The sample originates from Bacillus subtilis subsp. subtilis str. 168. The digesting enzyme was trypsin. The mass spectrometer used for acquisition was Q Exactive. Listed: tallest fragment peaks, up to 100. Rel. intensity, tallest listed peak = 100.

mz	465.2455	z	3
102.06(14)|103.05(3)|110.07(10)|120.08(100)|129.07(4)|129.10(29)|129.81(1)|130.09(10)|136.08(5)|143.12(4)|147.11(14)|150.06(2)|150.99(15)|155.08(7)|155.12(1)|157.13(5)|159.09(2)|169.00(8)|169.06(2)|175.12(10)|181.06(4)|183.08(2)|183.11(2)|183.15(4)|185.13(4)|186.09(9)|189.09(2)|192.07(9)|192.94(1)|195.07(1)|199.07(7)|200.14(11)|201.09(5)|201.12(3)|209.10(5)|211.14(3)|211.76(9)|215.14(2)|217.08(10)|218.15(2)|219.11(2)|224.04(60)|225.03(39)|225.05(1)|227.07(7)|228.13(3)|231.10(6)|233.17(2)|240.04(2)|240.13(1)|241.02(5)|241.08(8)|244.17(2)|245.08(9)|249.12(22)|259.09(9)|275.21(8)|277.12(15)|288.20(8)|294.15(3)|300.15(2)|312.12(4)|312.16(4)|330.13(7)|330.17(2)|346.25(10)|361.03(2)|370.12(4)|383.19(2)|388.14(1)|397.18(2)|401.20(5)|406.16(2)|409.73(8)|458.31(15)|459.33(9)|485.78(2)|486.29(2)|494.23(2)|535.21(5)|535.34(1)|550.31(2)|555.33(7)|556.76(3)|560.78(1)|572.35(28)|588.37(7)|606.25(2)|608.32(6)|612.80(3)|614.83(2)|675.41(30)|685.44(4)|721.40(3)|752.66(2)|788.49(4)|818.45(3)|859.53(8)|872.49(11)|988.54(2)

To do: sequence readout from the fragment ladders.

Precursor m/z = 465.2455, charge = 3+, neutral mass = 1392.715 Da.

y series | from C-terminus | start H2O + H+ (19.018):
y1 147.11: +128.09 = K
y2 275.21: +128.10 = K
y3 346.25: +71.04 = A
y5 588.37: +242.12 = a gap that fits E + L/I, or K + N, or N + Q (order open)
y6 675.41: +87.04 = S
y7 788.49: +113.08 = L/I
y8 859.53: +71.04 = A
Going from the last y ion to the whole peptide (MH+): 534.19 = unidentified residues

Take a proton (1.007) as the start and read the b series from the N-terminus:
b2 277.12: +276.11 = a gap that fits E + F (order open)
b3 406.16: +129.04 = E
b4 535.21: +129.05 = E
b5 606.25: +71.04 = A

Sequence with mass gaps: (276.11 Da)EEALS(242.12 Da)AKK. I and L are not distinguished.

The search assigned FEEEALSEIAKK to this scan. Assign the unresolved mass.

276.11 Da is FE, whose residues add up to 276.111.
242.12 Da is EI, whose residues add up to 242.127.
The peptide's calculated mass is 1392.714 Da.

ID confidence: confident, 99%
Peak assignments: 102.06 is imm E, 120.08 is imm F, 129.10 is y1-H2O, 130.09 is y1-NH3, 147.11 is y1, 249.12 is a2, 275.21 is y2, 277.12 is b2, 312.12 is int EEA-H2O, 312.16 is int LSE-H2O, 330.13 is int EEA, 330.17 is int LSE, 346.25 is y3, 370.12 is int EEE-H2O, 388.14 is int EEE, 401.20 is int EALS, 406.16 is b3, 535.21 is b4, 550.31 is y10-H2O 2+, 588.37 is y5, 606.25 is b5, 614.83 is y11-H2O 2+, 675.41 is y6, 788.49 is y7, 859.53 is y8